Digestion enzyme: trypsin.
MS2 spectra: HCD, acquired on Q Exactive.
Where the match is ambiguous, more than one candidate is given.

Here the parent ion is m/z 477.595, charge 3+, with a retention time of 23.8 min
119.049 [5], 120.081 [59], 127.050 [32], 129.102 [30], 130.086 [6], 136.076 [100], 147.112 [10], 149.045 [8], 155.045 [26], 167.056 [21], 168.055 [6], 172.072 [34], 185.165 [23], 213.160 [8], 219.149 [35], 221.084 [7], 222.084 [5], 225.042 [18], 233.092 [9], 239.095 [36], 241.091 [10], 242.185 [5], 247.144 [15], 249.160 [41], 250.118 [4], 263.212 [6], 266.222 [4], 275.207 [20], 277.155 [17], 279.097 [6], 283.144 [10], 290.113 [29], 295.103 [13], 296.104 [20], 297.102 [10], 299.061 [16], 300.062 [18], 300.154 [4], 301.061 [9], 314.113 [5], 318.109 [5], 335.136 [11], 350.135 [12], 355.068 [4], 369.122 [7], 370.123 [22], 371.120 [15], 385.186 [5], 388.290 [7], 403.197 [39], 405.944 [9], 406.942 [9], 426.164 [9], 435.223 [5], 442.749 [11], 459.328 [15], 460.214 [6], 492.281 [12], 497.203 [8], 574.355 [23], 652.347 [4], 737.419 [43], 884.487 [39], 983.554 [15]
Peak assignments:
y1	147.11
y2	275.21
y3	388.29
y4	459.33
y5	574.36
y6	737.42
y7	884.49
y7 2+	442.75
y8	983.55
y8 2+	492.28
b2	172.07
b3	335.14
y1-H2O	129.10
y1-NH3	130.09
b2-NH3	155.05
b3-NH3	318.11
internal IV-CO	185.17
internal IV	213.16
internal VF-CO	219.15
internal IK	242.19
internal VF	247.14
internal YI-CO	249.16
internal YI	277.16
internal YD	279.10
internal DAI	300.15
internal YDA	350.14
internal FYD	426.16
internal FYDA	497.20
immonium F	120.08
immonium Y	136.08
Peptide: GNYIVFYDAIKK
Certainty: 99%
Molecular formula: C69H103N15O18
Backbone bonds with an ion: 10 of 11
Measured neutral mass: 1429.763 Da
Order taken from the database: G1-N2